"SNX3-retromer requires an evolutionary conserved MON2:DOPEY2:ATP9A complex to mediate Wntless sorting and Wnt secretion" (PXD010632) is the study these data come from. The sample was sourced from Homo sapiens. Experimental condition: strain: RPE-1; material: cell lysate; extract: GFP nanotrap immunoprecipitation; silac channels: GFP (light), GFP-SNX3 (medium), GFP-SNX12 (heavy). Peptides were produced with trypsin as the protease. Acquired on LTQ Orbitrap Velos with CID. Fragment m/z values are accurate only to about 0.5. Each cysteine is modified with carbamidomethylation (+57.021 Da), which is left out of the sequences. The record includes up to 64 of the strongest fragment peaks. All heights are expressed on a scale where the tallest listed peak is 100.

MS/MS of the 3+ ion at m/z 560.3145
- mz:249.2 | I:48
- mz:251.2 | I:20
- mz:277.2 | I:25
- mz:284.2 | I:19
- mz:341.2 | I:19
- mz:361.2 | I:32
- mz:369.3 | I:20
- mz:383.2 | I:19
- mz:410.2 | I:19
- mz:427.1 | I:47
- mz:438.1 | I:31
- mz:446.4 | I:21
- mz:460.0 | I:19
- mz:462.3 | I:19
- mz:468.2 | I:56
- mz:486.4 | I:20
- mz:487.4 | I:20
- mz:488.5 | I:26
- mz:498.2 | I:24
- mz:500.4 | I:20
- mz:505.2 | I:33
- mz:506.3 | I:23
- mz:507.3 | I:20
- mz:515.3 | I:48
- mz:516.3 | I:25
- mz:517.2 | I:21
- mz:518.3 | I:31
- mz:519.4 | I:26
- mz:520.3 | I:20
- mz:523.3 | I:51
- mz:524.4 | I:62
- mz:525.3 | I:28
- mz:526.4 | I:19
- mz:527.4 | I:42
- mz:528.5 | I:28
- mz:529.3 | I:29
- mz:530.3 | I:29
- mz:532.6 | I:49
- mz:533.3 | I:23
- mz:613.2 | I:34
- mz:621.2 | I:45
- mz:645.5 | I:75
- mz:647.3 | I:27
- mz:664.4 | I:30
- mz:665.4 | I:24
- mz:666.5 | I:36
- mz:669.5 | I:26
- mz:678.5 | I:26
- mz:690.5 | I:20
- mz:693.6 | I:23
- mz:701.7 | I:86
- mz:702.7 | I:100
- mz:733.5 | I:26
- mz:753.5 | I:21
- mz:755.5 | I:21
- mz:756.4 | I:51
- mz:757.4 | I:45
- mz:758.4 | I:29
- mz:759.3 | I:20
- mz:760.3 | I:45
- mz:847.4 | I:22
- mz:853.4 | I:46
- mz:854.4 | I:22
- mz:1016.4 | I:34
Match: YIIHK[Label:13C(6)15N(2)]YPSLELER[Label:13C(6)15N(4)] - 99%
PTMs: a heavy SILAC label on K5 and a heavy SILAC label on R13
Formula: C66[13C]12H121N13[15N]6O21
Intensity explained: 28%
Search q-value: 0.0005
Protein: Heterochromatin protein 1-binding protein 3 (HP1BP3, Q5SSJ5)
Position in protein: 186-198
Neutral mass: 1677.922 Da
Residues whose order the peaks leave open: Y1-I2, L9-R13
What each peak is:
- mz:249.2 | I:48 | label:a2
- mz:251.2 | I:20 | label:unknown
- mz:277.2 | I:25 | label:b2
- mz:284.2 | I:19 | label:unknown
- mz:341.2 | I:19 | label:unknown
- mz:361.2 | I:32 | label:unknown
- mz:369.3 | I:20 | label:unknown
- mz:383.2 | I:19 | label:unknown
- mz:410.2 | I:19 | label:unknown
- mz:427.1 | I:47 | label:y3 or y7^2
- mz:438.1 | I:31 | label:unknown
- mz:446.4 | I:21 | label:unknown
- mz:460.0 | I:19 | label:unknown
- mz:462.3 | I:19 | label:b7^2
- mz:468.2 | I:56 | label:y11^3
- mz:486.4 | I:20 | label:unknown
- mz:487.4 | I:20 | label:unknown
- mz:488.5 | I:26 | label:unknown
- mz:498.2 | I:24 | label:unknown
- mz:500.4 | I:20 | label:unknown
- mz:505.2 | I:33 | label:unknown
- mz:506.3 | I:23 | label:unknown
- mz:507.3 | I:20 | label:unknown
- mz:515.3 | I:48 | label:unknown
- mz:516.3 | I:25 | label:unknown
- mz:517.2 | I:21 | label:unknown
- mz:518.3 | I:31 | label:unknown
- mz:519.4 | I:26 | label:unknown
- mz:520.3 | I:20 | label:unknown
- mz:523.3 | I:51 | label:unknown
- mz:524.4 | I:62 | label:unknown
- mz:525.3 | I:28 | label:unknown
- mz:526.4 | I:19 | label:unknown
- mz:527.4 | I:42 | label:b4
- mz:528.5 | I:28 | label:unknown
- mz:529.3 | I:29 | label:unknown
- mz:530.3 | I:29 | label:unknown
- mz:532.6 | I:49 | label:unknown
- mz:533.3 | I:23 | label:unknown
- mz:613.2 | I:34 | label:unknown
- mz:621.2 | I:45 | label:unknown
- mz:645.5 | I:75 | label:y10^2
- mz:647.3 | I:27 | label:unknown
- mz:664.4 | I:30 | label:unknown
- mz:665.4 | I:24 | label:unknown
- mz:666.5 | I:36 | label:unknown
- mz:669.5 | I:26 | label:y5
- mz:678.5 | I:26 | label:unknown
- mz:690.5 | I:20 | label:unknown
- mz:693.6 | I:23 | label:unknown
- mz:701.7 | I:86 | label:y11^2
- mz:702.7 | I:100 | label:unknown
- mz:733.5 | I:26 | label:unknown
- mz:753.5 | I:21 | label:unknown
- mz:755.5 | I:21 | label:unknown
- mz:756.4 | I:51 | label:y6
- mz:757.4 | I:45 | label:unknown
- mz:758.4 | I:29 | label:unknown
- mz:759.3 | I:20 | label:unknown
- mz:760.3 | I:45 | label:unknown
- mz:847.4 | I:22 | label:unknown
- mz:853.4 | I:46 | label:y7
- mz:854.4 | I:22 | label:y7 M+1
- mz:1016.4 | I:34 | label:y8